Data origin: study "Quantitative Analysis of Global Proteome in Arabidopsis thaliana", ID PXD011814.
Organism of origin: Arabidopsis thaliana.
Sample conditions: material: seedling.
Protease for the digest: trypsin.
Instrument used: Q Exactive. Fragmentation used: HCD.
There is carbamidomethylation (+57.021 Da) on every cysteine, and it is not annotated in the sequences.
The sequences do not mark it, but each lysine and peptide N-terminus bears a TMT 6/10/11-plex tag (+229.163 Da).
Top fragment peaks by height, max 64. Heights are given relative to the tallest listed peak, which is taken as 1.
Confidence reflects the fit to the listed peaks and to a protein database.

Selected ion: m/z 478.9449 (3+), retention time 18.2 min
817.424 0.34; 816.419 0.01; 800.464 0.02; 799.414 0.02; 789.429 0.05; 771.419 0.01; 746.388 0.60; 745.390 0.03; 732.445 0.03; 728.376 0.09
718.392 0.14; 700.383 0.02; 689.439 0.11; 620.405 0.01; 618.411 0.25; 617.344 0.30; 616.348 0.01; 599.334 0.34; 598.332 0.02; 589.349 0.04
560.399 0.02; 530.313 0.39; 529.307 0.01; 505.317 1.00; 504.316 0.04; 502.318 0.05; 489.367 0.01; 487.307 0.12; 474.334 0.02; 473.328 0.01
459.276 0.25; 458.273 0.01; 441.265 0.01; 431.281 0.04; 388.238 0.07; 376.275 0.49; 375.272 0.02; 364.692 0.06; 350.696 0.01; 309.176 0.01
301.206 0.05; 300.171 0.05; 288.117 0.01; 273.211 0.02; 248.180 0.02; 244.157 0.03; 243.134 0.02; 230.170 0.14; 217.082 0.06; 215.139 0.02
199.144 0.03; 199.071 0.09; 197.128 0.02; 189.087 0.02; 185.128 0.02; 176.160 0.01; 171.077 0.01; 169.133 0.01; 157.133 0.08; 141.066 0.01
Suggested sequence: ASAASEAIEK
Reliability: almost certain
PTMs: only the fixed ones
Calculated monoisotopic mass: 1433.8132 Da
Mass error: -0.2 ppm
Explained intensity: 86%
Cleavages seen: 9 of 9
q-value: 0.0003
Marked peaks: 376.275 [y1], 505.317 [y2], 689.439 [y4], 301.206 [b1], 388.238 [b2], 459.276 [b3], 530.313 [b4], 617.344 [b5], 746.388 [b6], 817.424 [b7], 487.307 [y2-H2O], 244.157 [y2-H2O++], 800.464 [y5-H2O], 441.265 [b3-H2O], 599.334 [b5-H2O], 728.376 [b6-H2O], 799.414 [b7-H2O], 273.211 [a1], 431.281 [a3], 502.318 [a4], 589.349 [a5], 718.392 [a6], 789.429 [a7], 157.133 [AI-CO internal], 185.128 [AI internal], 189.087 [SE-CO internal], 199.071 [SE-H2O internal], 215.139 [IE-CO internal], 217.082 [SE internal], 243.134 [IE internal], 288.117 [ASE internal], 230.170 [cleaved tag]